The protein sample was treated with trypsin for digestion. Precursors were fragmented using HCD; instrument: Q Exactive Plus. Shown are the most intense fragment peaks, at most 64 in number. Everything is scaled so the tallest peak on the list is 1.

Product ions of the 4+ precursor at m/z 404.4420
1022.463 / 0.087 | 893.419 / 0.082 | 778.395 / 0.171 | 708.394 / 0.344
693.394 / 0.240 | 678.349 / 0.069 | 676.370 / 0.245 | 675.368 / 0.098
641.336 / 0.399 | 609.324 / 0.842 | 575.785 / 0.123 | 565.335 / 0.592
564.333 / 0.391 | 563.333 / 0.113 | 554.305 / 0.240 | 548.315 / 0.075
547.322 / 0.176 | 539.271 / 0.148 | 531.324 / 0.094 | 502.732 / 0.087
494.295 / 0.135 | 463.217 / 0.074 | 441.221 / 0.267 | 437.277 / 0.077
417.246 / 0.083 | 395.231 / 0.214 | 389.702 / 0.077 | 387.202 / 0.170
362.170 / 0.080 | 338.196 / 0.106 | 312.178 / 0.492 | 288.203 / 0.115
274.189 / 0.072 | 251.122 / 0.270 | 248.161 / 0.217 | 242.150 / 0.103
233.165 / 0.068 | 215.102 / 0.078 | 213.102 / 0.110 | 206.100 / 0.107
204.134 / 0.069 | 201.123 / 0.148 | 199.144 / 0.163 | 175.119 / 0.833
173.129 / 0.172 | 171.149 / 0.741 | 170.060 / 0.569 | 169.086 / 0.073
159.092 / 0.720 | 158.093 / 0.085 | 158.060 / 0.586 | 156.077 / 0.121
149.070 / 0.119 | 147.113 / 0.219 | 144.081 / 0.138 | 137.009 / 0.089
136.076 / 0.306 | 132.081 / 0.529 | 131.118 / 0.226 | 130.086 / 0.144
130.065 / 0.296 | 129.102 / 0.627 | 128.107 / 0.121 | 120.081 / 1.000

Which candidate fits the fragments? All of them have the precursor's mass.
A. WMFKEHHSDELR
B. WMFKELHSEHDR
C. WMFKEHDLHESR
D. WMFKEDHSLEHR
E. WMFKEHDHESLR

D, peptide WMFKEDHSLEHR.

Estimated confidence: near certain, 99%
Annotation: 120.081 = F immonium | 158.093 = y(1)-NH3 | 159.092 = W immonium | 175.119 = y(1) | 312.178 = y(2) | 389.702 = y(6)++ | 441.221 = y(3) | 502.732 = y(8)-H2O++ | 554.305 = y(4) | 575.785 = y(9)++ | 641.336 = y(5) | 778.395 = y(6) | 893.419 = y(7) | 1022.463 = y(8)